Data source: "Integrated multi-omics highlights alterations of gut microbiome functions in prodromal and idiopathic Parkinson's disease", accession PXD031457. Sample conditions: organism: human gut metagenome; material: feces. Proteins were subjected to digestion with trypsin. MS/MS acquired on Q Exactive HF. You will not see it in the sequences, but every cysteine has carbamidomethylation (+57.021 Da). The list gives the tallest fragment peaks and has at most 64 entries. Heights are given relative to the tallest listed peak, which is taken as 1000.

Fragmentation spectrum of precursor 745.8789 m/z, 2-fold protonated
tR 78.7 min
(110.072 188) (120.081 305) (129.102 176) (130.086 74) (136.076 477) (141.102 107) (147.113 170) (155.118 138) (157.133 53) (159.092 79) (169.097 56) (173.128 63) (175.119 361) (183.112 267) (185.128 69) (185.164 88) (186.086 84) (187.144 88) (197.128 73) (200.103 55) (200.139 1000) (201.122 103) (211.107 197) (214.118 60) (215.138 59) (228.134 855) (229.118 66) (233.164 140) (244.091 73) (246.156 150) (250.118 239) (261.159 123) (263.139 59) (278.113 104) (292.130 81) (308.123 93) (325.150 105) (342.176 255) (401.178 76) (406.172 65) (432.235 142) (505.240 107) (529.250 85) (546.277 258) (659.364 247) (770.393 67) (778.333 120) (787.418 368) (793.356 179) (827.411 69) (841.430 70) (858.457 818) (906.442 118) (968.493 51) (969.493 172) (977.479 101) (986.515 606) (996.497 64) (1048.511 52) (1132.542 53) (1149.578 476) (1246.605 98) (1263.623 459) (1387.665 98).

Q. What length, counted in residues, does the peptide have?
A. Number of residues: 12.

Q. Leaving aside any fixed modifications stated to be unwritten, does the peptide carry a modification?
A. No modifications to list.

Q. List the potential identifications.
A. NLNYQAQLNWAR (prob. 0.99)

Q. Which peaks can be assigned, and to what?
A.
mz,ion
136.076,Imm-Y
159.092,Imm-W
175.119,y1
200.103,int QA
200.139,a2
211.107,b2-NH3
228.134,b2
246.156,y2
250.118,int NY-CO
278.113,int NY
292.130,int YQ
325.150,b3-NH3
342.176,b3
406.172,int NYQ
432.235,y3
505.240,b4
529.250,y4-NH3
546.277,y4
659.364,y5
770.393,y6-NH3
787.418,y6
841.430,y7-NH3
858.457,y7
969.493,y8-NH3
986.515,y8
1132.542,y9-NH3
1149.578,y9
1246.605,y10-NH3
1263.623,y10

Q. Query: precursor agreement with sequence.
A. Computed m/z 745.8786, giving +0.4 ppm error.

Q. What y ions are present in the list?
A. y1, y2, y3, y4, y5, y6, y7, y8, y9 and y10.

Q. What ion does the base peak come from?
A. Peak m/z 200.139 -> a2: the first 2 residues (NL), charge 1+, minus CO.

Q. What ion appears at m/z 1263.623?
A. m/z 1263.623 is due to y10, that is, the last 10 residues (NYQAQLNWAR), charge 1+.